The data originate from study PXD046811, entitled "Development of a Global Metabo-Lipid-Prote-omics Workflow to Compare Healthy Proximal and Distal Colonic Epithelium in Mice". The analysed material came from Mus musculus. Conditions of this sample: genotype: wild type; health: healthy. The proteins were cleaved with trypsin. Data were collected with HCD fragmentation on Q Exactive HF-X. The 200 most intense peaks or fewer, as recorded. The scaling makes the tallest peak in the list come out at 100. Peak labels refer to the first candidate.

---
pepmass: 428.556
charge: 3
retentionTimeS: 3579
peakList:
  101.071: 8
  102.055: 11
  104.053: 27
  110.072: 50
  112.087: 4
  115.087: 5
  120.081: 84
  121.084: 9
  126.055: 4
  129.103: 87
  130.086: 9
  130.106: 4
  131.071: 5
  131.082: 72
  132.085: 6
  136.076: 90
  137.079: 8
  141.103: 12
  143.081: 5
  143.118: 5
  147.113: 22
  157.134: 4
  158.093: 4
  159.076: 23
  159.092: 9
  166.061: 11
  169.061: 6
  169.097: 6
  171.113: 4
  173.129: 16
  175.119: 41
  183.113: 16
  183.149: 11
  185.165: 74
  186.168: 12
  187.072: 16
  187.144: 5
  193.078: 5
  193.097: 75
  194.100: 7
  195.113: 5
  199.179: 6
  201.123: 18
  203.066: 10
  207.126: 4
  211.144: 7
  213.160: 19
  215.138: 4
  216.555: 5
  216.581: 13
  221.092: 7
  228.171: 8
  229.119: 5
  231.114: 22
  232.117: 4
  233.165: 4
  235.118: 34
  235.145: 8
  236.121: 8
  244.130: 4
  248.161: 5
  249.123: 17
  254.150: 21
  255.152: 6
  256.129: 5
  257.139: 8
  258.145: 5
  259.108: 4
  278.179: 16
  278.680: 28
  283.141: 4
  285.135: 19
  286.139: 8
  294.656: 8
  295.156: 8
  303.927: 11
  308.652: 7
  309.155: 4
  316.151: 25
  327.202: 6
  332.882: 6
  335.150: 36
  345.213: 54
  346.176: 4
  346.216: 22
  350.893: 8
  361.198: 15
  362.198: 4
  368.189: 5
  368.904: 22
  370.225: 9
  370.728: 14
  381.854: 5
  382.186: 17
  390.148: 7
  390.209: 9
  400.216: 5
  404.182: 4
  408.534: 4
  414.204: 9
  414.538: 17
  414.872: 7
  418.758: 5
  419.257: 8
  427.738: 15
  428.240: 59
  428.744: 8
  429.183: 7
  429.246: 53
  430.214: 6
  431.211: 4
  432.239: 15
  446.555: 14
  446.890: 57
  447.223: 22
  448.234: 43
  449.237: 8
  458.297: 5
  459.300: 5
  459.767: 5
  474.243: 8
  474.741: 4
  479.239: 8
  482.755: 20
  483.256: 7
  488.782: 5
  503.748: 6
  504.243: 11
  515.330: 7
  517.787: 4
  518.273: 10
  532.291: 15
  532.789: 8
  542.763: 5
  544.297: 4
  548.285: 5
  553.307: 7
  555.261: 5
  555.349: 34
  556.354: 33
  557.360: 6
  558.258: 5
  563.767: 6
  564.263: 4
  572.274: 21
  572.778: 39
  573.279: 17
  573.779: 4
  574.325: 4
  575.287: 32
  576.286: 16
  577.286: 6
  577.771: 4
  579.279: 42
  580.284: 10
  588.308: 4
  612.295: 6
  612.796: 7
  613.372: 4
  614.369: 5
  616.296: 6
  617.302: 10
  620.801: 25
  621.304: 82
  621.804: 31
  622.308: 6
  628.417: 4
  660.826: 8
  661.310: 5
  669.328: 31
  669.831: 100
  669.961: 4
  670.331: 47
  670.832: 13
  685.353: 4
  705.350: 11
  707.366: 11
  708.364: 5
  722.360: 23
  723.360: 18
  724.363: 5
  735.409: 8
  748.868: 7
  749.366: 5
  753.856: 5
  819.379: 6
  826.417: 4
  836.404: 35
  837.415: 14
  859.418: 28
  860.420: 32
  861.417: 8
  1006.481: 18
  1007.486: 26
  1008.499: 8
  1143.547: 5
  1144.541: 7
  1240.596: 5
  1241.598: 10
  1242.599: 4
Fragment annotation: [(175.119, "y1 +R"), (361.198, "y2 +W"), (432.239, "y3 +A"), (707.366, "y5 +QF"), (836.404, "y6 +E"), (482.755, "y7 2+ +K"), (532.291, "y8 2+ +V"), (221.092, "b2 +GY"), (705.350, "b6"), (158.093, "y1-NH3"), (819.379, "y6-NH3"), (474.243, "y7-NH3 2+"), (193.097, "a2"), (101.071, "imm. Q"), (102.055, "imm. E"), (112.087, "imm. R-NH3"), (120.081, "imm. F"), (136.076, "imm. Y"), (159.092, "imm. W"), (121.084, "imm. F M+1"), (137.079, "imm. Y M+1"), (194.100, "a2 M+1"), (362.198, "y2 M+1"), (474.741, "y7-NH3 2+ M+1"), (483.256, "y7 2+ M+1"), (532.789, "y8 2+ M+1"), (708.364, "y5 M+1"), (837.415, "y6 M+1")]
Best match: GYVKEQFAWR (99%)
Calculated mass: 1282.6459 Da
Intensity explained: 18%
Backbone bonds with an ion: 8 of 9
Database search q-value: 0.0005
Neutral mass: 1282.646 Da
Stretches of unproven order: G1-Y2
Further peaks fit a co-eluting peptide: VLSAPPHFHFGQTNR, 4+, precursor 427.72. Ions: b2 213.160, y3 390.209, y4 518.273, y5 575.287, y6 722.360, y7 859.418, y8 1006.481, y9 1143.547, y10 1240.596